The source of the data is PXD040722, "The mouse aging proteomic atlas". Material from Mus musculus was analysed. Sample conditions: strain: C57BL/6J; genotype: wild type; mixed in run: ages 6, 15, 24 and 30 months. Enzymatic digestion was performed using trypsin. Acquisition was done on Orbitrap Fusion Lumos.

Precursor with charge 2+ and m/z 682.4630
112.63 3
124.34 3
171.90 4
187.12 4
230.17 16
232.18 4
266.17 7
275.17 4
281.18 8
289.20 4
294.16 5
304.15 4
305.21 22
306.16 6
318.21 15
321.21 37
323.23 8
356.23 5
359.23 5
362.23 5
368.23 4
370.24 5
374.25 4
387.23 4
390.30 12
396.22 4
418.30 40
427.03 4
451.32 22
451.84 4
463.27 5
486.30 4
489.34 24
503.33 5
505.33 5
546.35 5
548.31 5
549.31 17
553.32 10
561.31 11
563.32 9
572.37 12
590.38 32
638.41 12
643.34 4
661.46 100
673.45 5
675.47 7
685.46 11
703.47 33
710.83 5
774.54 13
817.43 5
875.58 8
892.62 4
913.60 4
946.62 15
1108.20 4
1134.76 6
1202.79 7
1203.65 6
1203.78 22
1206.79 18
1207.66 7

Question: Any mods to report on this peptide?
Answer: Yes, it has a TMTpro tag on the N-terminus and a TMTpro tag on K7.

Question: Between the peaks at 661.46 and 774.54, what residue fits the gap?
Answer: Gap: 113.08 | Match: leucine or isoleucine (L/I) | Residue mass: 113.08

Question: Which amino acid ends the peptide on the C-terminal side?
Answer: K (lysine).

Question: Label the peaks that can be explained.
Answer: 451.32 is y1; 661.46 is y3; 774.54 is y4; 875.58 is y5; 946.62 is y6; 418.30 is b1; 489.34 is b2; 590.38 is b3; 703.47 is b4; 913.60 is b6; 572.37 is b3-H2O; 685.46 is b4-H2O; 390.30 is a1; 675.47 is a4; 673.45 is precursor-H2O++; 305.21 is cleaved tag

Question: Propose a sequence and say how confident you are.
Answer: (tmtpro)-LATLPLK(tmtpro)
Confidence: 95%

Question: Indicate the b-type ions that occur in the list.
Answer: b1, b2, b3, b4 and b6.

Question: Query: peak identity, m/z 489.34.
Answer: The ion at m/z 489.34 is b2, corresponding to the first 2 residues (LA), charge 1+.